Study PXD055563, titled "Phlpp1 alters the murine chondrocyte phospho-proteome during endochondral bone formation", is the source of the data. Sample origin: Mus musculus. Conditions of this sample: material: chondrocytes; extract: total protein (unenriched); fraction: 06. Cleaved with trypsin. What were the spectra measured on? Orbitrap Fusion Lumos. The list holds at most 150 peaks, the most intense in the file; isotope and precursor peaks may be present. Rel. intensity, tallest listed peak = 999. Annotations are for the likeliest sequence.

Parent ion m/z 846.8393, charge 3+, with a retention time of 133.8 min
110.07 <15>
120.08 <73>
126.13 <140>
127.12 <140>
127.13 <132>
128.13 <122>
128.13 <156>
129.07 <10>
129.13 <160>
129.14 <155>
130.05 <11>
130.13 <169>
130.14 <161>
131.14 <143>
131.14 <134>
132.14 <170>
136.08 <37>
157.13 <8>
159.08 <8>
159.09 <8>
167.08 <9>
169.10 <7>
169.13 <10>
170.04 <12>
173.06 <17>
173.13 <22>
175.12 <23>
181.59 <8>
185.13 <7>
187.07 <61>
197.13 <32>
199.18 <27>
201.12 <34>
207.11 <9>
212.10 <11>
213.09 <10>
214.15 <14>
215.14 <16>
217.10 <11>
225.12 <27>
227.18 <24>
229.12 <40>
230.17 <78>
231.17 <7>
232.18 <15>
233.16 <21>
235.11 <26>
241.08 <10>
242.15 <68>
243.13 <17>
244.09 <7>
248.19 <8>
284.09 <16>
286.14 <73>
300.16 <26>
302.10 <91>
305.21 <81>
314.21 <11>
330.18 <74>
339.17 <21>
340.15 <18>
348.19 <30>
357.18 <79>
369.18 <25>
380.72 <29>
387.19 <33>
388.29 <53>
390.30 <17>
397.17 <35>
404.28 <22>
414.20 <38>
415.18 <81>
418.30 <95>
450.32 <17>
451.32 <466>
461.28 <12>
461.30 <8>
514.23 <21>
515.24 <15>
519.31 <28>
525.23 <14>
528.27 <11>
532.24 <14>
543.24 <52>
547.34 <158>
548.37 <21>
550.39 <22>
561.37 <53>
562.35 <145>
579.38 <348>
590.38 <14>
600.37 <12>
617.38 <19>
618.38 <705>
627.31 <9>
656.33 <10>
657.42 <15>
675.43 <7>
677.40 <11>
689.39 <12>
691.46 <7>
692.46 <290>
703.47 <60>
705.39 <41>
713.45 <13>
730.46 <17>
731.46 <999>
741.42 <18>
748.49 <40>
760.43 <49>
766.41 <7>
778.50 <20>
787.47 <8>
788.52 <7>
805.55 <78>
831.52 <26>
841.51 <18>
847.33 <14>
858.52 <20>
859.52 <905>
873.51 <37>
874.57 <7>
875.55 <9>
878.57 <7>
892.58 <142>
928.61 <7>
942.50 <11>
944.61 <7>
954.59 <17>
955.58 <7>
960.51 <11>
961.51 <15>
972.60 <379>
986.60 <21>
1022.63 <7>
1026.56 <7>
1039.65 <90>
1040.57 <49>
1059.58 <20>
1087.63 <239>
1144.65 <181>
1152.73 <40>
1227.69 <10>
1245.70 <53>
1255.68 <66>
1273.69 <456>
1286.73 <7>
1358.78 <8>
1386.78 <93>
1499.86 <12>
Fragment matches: 451.32 -> y1; 579.38 -> y2; 692.46 -> y3; 805.55 -> y4; 892.58 -> y5; 1039.65 -> y6; 1152.73 -> y7; 418.30 -> b1; 547.34 -> b2; 618.38 -> b3; 731.46 -> b4; 859.52 -> b5; 972.60 -> b6; 1087.63 -> b7; 1144.65 -> b8; 1273.69 -> b9; 1386.78 -> b10; 1499.86 -> b11; 561.37 -> y2-H2O; 562.35 -> y2-NH3; 675.43 -> y3-NH3; 788.52 -> y4-NH3; 874.57 -> y5-H2O; 875.55 -> y5-NH3; 1022.63 -> y6-NH3; 600.37 -> b3-H2O; 713.45 -> b4-H2O; 841.51 -> b5-H2O; 954.59 -> b6-H2O; 955.58 -> b6-NH3; 1255.68 -> b9-H2O; 390.30 -> a1; 590.38 -> a3; 703.47 -> a4; 831.52 -> a5; 944.61 -> a6; 1245.70 -> a9; 1358.78 -> a10; 157.13 -> int(AI-CO); 159.08 -> int(GE-CO); 173.06 -> int(DG); 173.13 -> int(SL-CO); 185.13 -> int(AI); 187.07 -> int(GE); 199.18 -> int(IL-CO); 201.12 -> int(SL); 207.11 -> int(FS-CO); 214.15 -> int(IQ-CO); 215.14 -> int(EI-CO); 217.10 -> int(FS-H2O); 225.12 -> int(EI-H2O); 227.18 -> int(IL); 229.12 -> int(LD); 235.11 -> int(FS); 242.15 -> int(IQ); 243.13 -> int(EI); 284.09 -> int(DGE-H2O); 286.14 -> int(LDG); 300.16 -> int(GEI); 302.10 -> int(DGE); 314.21 -> int(SLL); 330.18 -> int(LFS-H2O); 348.19 -> int(LFS); 357.18 -> int(QLD); 414.20 -> int(QLDG); 415.18 -> int(LDGE); 461.28 -> int(ILFS); 120.08 -> imm. F; 305.21 -> cleaved tag; 126.13 -> tag reporter; 127.12 -> tag reporter; 127.13 -> tag reporter; 128.13 -> tag reporter; 128.13 -> tag reporter; 129.13 -> tag reporter; 129.14 -> tag reporter; 130.13 -> tag reporter; 130.14 -> tag reporter; 131.14 -> tag reporter; 131.14 -> tag reporter; 132.14 -> tag reporter
Call: (tmtpro)-LEAIQLDGEILFSLLQK(tmtpro), probability 0.99
Formula: C105[13C]14H198N22[15N]4O33
Calculated mass: 2537.4966 Da
Intensity explained: 87%
Species: Mus musculus
Neutral mass: 2537.496 Da